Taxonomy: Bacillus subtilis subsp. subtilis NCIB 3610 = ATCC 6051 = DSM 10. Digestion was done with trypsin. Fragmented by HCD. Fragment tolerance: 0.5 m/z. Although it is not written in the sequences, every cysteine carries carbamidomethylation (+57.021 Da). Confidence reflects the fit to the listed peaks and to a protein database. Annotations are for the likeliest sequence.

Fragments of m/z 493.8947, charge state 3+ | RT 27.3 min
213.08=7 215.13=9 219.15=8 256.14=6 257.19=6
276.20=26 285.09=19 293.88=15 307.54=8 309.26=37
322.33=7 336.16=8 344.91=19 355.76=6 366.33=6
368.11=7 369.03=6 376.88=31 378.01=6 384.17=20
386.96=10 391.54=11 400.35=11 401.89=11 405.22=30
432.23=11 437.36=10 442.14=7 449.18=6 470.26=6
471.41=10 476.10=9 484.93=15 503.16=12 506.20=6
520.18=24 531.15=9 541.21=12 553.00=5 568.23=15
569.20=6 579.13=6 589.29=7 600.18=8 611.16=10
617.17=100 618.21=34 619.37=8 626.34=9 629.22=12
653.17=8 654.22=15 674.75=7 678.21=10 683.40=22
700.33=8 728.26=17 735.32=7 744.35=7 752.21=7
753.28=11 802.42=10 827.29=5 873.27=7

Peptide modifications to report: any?
Yes. On the peptide: oxidation on M5.

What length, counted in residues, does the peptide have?
The peptide is 12 residues long.

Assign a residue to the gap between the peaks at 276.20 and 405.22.
The separation is 129.02, consistent with glutamate (E) at residue mass 129.04.

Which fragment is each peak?
219.15,a2
276.20,y2
309.26,y5 2+
368.11,b6 2+
384.17,b3
401.89,y7 2+
405.22,y3
432.23,b7 2+
520.18,y4
531.15,b4
600.18,y5-NH3
617.17,y5 or y10 2+
653.17,b11 2+
678.21,b5
728.26,y6-NH3
735.32,b6
802.42,y7

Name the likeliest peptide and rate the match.
VFHFM[Oxidation]GQPDETR, very strong, 99%

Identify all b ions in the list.
b3, b4, b5, b6, b7 and b11.

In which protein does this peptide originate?
4-deoxy-L-threo-5-hexosulose-uronate ketol-isomerase (kduI, P50843), residues 213 to 224.

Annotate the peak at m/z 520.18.
Peak at m/z 520.18, assigned y4: the last 4 residues (DETR), charge 1+.